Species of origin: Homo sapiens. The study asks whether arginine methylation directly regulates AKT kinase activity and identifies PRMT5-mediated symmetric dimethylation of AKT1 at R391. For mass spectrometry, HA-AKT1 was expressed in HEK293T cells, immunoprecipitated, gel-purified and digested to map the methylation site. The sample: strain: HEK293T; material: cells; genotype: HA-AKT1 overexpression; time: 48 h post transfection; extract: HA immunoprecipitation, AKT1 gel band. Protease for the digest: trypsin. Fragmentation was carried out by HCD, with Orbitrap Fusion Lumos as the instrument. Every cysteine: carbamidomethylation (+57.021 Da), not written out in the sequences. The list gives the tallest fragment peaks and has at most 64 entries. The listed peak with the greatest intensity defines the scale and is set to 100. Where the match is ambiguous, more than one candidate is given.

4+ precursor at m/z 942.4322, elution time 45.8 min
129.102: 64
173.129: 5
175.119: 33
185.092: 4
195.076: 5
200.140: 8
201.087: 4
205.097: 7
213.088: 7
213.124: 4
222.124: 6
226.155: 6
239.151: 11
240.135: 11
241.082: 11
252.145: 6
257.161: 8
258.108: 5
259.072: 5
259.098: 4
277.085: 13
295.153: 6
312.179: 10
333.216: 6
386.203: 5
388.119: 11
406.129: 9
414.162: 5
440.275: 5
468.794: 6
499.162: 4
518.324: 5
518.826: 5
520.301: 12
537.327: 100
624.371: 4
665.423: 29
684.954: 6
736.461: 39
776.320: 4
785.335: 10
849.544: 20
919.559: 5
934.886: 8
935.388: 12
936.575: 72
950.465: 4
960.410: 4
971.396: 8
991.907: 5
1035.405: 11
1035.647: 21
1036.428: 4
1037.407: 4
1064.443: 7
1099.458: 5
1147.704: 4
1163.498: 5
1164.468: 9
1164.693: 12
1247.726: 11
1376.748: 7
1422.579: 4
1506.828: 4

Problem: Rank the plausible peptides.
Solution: KQEEEEM[Oxidation]DFRSGSPSDNSGAEEM[Oxidation]EVSLAKPKHR
Probability: 99%

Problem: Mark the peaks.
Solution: 175.119 is y1, 312.179 is y2, 440.275 is y3, 537.327 is y4, 665.423 is y5, 333.216 is y5++, 736.461 is y6, 849.544 is y7, 936.575 is y8, 468.794 is y8++, 1035.647 is y9, 518.324 is y9++, 1164.693 is y10, 257.161 is b2, 386.203 is b3, 1035.405 is b8, 785.335 is b13++, 934.886 is b16++, 991.907 is b17++, 1099.458 is b20++, 776.320 is b21+++, 295.153 is y2-NH3, 520.301 is y4-NH3, 919.559 is y8-NH3, 1247.726 is y11-CH4SO, 239.151 is b2-H2O, 240.135 is b2-NH3, 185.092 is b3-NH3++, 971.396 is b8-CH4SO, 1164.468 is b9-H2O, 200.140 is internal AK, 201.087 is internal AE, 226.155 is internal KP, 258.108 is internal QE, 277.085 is internal EM[Oxidation], 388.119 is internal EEM[Oxidation]-H2O, 406.129 is internal EEM[Oxidation], 414.162 is internal PSDN, 518.826 is y9++ iso1, 935.388 is b16++ iso1